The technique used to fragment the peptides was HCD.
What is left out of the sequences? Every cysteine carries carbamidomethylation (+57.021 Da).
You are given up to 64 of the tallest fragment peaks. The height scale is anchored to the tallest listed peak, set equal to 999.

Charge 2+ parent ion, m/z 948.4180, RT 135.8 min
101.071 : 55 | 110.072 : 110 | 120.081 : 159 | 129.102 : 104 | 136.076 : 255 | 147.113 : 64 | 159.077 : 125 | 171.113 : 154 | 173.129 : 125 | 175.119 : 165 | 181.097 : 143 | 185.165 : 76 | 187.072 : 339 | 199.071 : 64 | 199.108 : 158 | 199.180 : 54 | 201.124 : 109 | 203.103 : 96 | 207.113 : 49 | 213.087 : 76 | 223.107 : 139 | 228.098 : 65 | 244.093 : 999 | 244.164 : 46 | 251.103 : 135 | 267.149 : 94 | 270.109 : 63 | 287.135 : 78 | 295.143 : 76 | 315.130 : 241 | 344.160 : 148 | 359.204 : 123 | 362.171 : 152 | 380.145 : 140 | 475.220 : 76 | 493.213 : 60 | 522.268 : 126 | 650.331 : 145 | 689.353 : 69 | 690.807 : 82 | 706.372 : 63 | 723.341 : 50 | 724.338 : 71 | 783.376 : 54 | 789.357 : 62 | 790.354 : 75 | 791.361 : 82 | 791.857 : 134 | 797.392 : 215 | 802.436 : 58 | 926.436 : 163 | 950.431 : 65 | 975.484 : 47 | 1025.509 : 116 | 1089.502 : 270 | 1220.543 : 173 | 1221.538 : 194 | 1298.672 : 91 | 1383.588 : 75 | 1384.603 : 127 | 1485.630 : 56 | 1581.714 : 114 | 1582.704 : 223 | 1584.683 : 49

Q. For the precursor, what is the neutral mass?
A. Computed: 1894.821 Da. Method: (m/z − 1.00728) × 2.

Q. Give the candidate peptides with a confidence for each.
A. {"DAGAPTYMYEFQYRPS": "almost certain, 99%"}

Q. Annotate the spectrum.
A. Imm-Q = 101.071, Imm-F = 120.081, Imm-Y = 136.076, a2 = 159.077, int. PT-CO = 171.113, int. PT-H2O = 181.097, b2 = 187.072, int. PT = 199.108, y2 = 203.103, b3 = 244.093, a4 = 287.135, b4 = 315.130, int. PTY-H2O = 344.160, y3 = 359.204, int. PTY = 362.171, int. PTYM = 493.213, y4 = 522.268, y5 = 650.331, y12 2+ = 791.361, y12 2+ isotope = 791.857, y6 = 797.392, y7 = 926.436, y8 = 1089.502, y9 = 1220.543, y9 isotope = 1221.538, y12 = 1581.714

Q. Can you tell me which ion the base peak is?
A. The ion at m/z 244.093 is b3, corresponding to the first 3 residues (DAG), charge 1+.

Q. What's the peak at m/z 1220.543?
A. At m/z 1220.543: y9, corresponding to the last 9 residues (MYEFQYRPS), charge 1+.

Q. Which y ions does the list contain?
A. y2, y3, y4, y5, y6, y7, y8, y9 and y12.

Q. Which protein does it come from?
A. Liver carboxylesterase 1 (CES1, P23141), residues 439 to 454.